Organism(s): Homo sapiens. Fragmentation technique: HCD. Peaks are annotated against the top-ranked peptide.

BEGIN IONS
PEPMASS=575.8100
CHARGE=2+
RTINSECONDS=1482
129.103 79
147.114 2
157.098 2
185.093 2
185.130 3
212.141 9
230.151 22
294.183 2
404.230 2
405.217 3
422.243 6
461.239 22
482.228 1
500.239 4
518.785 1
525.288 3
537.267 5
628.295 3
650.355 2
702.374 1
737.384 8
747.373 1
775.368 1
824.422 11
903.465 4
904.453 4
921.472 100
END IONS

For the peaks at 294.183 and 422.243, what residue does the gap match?
The match is glutamine (Q): gap 128.060, residue mass 128.059.

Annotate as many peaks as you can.
y1-H2O+ (129.103); y1+ (147.114); int(PS-CO) (157.098); int(PS) (185.093); b2-H2O+ (212.141); b2+ (230.151); y2+ (294.183); y3-H2O+ (404.230); y3-NH3+ (405.217); y3+ (422.243); y8++ (461.239); int(PSSLD) (500.239); y9++ (525.288); y4+ (537.267); int(PSSLDQ) (628.295); y5+ (650.355); y6+ (737.384); y7+ (824.422); y8-H2O+ (903.465); y8-NH3+ (904.453); y8+ (921.472)

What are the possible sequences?
TKPSSLDQFK
Assignment confidence: 0.99

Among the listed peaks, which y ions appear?
y1, y2, y3, y4, y5, y6, y7, y8 and y9.

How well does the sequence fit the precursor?
m/z (calc) = 575.8088; error = +2.1 ppm.

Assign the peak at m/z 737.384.
The ion y6+ accounts for m/z 737.384: the last 6 residues (SLDQFK), charge 1+.